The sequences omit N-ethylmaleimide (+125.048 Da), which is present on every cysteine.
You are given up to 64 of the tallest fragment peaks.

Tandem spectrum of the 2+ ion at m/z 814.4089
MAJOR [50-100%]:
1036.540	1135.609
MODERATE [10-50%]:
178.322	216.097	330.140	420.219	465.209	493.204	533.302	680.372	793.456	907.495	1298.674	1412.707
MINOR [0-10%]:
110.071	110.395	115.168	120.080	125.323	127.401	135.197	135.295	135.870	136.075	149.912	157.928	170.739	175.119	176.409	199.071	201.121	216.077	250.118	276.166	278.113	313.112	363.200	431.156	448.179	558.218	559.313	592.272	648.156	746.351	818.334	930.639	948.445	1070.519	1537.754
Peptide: TNNYVENLFIGSTR (99%)
Mods: none
Formula: C71H110N20O24
Theoretical neutral mass: 1626.8002 Da
Precursor mass error: +1.9 ppm
Explained intensity: 84%
Bond coverage: 12 of 13
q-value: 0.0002
Order not shown by the fragments: T1-N2
Interpreted peaks:
1036.54 → y9
1135.61 → y10
680.37 → y6
216.10 → b2
907.50 → y8
420.22 → y4
1298.67 → y11
493.20 → b4
330.14 → b3
533.30 → y5
1412.71 → y12
793.46 → y7
465.21 → a4
136.08 → imm Y
313.11 → b3-17
250.12 → int(NY-28)
948.45 → b8
818.33 → b7-17
278.11 → int(NY)
592.27 → b5
175.12 → y1
363.20 → y3
199.07 → b2-17
276.17 → y2
120.08 → imm F

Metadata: The study's record names Yarrowia lipolytica and Rhodotorula toruloides. Sample details: strain: IFO0880; material: cells; method: label-free data-dependent acquisition, Orbitrap Fusion Lumos. Protease used: trypsin. Fragmentation: HCD.